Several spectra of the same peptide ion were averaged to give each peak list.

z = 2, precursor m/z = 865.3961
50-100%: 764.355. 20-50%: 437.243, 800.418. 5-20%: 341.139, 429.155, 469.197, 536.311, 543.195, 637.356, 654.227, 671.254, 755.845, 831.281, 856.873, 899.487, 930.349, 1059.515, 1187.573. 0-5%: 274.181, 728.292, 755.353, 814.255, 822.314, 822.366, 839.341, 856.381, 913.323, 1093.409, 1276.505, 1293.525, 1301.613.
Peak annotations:
274.181	y2 +VR
437.243	y3 +Y
536.311	y4 +V
637.356	y5 +T
800.418	y6 +Y
899.487	y7 +V
1059.515	y8 +C[Carbamidomethyl]
1187.573	y9 +Q
1301.613	y10 +N
764.355	y12++ +PE
429.155	b4
543.195	b5 +N
671.254	b6 +Q
831.281	b7 +C[Carbamidomethyl]
930.349	b8 +V
1093.409	b9 +Y
1293.525	b11 +TV
755.353	y12-H2O++
755.845	y12-NH3++
654.227	b6-NH3
814.255	b7-NH3
913.323	b8-NH3
1276.505	b11-NH3
856.381	p-H2O++
856.873	p-NH3++
341.139	int(PEN)
469.197	int(PENQ)
728.292	int(PENQC[Carbamidomethyl]V)
Candidates, best first:
- SDPENQC[Carbamidomethyl]VYTVYVR 0.99
Formula: C74H112N20O26S; Calculated monoisotopic mass: 1728.7777 Da; Share of listed intensity explained: 97%; Stretches of unproven order: S1-D2, P3-E4, V13-R14

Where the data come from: The sample originates from Zea mays. Fragmented by CID.